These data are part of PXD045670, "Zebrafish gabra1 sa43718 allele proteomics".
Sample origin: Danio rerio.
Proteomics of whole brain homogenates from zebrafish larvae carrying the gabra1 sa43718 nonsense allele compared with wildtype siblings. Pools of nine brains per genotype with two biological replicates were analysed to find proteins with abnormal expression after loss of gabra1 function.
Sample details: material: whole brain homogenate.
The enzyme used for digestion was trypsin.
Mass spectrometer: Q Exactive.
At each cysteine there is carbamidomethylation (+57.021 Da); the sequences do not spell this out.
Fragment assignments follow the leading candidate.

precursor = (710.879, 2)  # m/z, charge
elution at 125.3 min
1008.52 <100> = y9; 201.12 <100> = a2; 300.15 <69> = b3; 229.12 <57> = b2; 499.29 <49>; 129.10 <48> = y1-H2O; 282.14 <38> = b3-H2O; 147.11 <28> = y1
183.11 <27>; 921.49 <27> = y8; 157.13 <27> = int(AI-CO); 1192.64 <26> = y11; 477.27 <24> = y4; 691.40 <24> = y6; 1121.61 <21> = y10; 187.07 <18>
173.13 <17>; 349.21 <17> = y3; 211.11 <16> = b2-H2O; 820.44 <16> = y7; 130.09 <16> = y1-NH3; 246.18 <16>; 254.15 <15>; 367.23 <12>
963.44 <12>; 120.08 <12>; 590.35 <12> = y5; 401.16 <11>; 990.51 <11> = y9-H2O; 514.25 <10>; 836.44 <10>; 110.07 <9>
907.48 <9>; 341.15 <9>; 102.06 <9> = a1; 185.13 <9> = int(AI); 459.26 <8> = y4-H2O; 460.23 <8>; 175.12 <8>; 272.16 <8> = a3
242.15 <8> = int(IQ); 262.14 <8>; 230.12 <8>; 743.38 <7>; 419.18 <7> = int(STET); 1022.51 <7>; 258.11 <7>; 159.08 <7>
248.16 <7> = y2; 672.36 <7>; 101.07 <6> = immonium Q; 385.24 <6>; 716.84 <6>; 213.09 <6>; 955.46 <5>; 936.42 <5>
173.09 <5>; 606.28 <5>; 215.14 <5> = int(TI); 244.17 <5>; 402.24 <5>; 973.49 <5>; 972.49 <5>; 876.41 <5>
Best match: EVAISTETIQTTK
Confidence: high
Elemental formula: C60H105N15O24 | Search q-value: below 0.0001 | Protein match: Keratin 94 (krt94, Q05AL9) | Protein positions: 297-309 | Species: Danio rerio | Observed mass: 1419.743 Da
Apparently also in the isolation window: GEATVSFDDPPSAK (2+), giving b2 187.07, b3 258.11, y4 402.24, y5 499.29, y8 876.41, y9 963.44